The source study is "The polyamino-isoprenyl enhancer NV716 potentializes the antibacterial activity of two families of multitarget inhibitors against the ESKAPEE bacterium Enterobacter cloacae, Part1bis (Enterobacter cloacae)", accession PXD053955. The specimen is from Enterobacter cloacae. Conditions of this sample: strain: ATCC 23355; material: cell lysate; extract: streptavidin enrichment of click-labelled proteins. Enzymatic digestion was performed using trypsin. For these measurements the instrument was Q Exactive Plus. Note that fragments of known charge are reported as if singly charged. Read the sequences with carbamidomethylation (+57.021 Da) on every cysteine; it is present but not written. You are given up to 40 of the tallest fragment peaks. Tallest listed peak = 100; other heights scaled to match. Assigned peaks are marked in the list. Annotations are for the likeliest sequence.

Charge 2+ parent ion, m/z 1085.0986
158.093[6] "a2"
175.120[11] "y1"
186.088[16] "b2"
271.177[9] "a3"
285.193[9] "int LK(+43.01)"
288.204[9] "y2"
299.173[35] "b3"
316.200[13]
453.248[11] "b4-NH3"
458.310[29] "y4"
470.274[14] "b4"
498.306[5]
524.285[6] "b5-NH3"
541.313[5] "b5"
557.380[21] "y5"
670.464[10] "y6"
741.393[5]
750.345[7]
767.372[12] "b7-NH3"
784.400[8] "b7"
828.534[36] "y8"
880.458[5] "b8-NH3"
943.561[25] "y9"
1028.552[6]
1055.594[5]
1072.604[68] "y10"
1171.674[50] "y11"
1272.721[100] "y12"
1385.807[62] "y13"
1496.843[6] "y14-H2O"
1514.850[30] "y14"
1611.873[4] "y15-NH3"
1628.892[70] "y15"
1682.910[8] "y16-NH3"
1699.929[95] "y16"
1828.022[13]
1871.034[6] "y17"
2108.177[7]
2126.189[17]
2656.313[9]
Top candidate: NALK(+43.01)ANELTVEDSAIVGIIR, probability 0.90
Modifications: carbamylation on K4
Molecular formula: C93H161N27O32
Intensity explained: 90%
Bonds covered: 16 of 19
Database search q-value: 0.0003
Taxon: Enterobacter cloacae